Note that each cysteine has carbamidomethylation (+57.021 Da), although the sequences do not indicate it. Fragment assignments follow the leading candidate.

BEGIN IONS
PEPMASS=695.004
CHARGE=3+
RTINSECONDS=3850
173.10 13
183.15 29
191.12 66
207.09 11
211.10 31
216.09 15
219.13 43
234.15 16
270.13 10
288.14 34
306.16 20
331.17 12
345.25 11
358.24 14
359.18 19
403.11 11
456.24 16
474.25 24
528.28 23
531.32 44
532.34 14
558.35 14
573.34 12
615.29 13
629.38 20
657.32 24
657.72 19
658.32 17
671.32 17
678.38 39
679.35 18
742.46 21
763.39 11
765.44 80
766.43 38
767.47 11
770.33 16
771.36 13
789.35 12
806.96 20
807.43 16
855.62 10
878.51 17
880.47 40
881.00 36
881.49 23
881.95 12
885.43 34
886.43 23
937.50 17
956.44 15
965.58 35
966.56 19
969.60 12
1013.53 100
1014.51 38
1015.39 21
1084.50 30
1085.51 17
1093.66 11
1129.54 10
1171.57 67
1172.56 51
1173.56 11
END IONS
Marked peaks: 345.25 [y3 +LGR], 531.32 [y5 +GE], 678.38 [y6 +F], 765.44 [y7 +S], 878.51 [y8 +L], 965.58 [y9 +S], 1093.66 [y10 +Q], 956.44 [y19++], 173.10 [b2 +AT], 288.14 [b3 +D], 403.11 [b4 +D], 573.34 [b6 +AV], 270.13 [b3-H2O], 770.33 [b9-H2O], 456.24 [b5-H2O or y4-H2O], 474.25 [y4 or b5], 532.34 [y5 isotope], 679.35 [y6 isotope], 766.43 [y7 isotope], 966.56 [y9 isotope]
First choice: ATDDAVGSATTQSLSFGELGR
Certainty: 99%
Close rivals: none close
Modifications: none | Calculated monoisotopic mass: 2081.9865 Da | Cleavages seen: 11 of 20 | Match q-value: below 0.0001 | Protein: Uncharacterized protein (Nmar_1547, A9A4Y9) | Protein positions: 871-891 | Taxon: Nitrosopumilus maritimus | Measured neutral mass: 2081.990 Da

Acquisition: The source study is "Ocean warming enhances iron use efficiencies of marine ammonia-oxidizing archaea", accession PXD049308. The sample under study is from Nitrosopumilus maritimus SCM1. The study asks how growth temperature and iron availability interact to shape iron requirements and iron use efficiency in the marine ammonia-oxidizing archaeon Nitrosopumilus maritimus SCM1. Cultures were grown at 23, 27 and 32 °C under low-iron (250 nM) and high-iron (1.25 µM) conditions, and whole-cell proteomes were compared. Sample details: strain: SCM1; material: whole cells; medium: trace metal clean medium with 1 mM ammonia. Peptides were produced with trypsin as the protease. The data come from Orbitrap Fusion. The fragment scans are low resolution (about ±0.5 m/z).